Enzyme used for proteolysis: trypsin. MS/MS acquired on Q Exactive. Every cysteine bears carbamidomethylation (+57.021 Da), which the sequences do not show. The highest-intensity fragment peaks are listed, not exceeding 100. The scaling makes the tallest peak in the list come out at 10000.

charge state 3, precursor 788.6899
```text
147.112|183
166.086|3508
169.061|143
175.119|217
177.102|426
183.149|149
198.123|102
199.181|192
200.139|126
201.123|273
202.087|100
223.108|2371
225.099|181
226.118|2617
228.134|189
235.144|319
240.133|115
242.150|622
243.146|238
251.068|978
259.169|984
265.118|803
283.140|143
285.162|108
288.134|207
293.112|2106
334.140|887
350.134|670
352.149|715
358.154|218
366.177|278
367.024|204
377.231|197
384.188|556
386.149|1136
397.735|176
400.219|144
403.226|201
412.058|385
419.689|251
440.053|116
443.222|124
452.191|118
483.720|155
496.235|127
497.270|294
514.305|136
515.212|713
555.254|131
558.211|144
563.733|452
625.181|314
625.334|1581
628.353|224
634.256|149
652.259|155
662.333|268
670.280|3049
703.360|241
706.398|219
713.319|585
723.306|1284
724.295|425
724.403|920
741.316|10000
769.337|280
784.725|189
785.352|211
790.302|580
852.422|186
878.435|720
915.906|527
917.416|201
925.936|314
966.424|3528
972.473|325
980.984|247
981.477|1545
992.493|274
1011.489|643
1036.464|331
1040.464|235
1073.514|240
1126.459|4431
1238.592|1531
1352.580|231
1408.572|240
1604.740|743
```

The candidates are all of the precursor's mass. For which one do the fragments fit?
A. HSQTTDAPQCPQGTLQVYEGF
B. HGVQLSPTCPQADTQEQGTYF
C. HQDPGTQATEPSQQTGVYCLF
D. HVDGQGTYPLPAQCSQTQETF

HSQTTDAPQCPQGTLQVYEGF, candidate A.

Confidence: 0.99
Ion assignments: 166.086 -> y1; 223.108 -> y2; 352.149 -> y3; 515.212 -> y4; 1238.592 -> y11; 225.099 -> b2; 555.254 -> b5; 670.280 -> b6; 741.316 -> b7; 419.689 -> b8^2; 966.424 -> b9; 483.720 -> b9^2; 1126.459 -> b10; 563.733 -> b10^2; 1408.572 -> b13; 334.140 -> y3-H2O; 652.259 -> b6-H2O; 723.306 -> b7-H2O; 724.295 -> b7-NH3; 713.319 -> a7; 198.123 -> int. PQ-CO; 200.139 -> int. QV-CO; 226.118 -> int. PQ; 228.134 -> int. QV; 242.150 -> int. LQ; 265.118 -> int. YE-CO; 283.140 -> int. PQG; 293.112 -> int. YE; 350.134 -> int. YEG; 384.188 -> int. PQGT; 386.149 -> int. PQC; 400.219 -> int. QGTL; 497.270 -> int. PQGTL; 625.334 -> int. PQGTLQ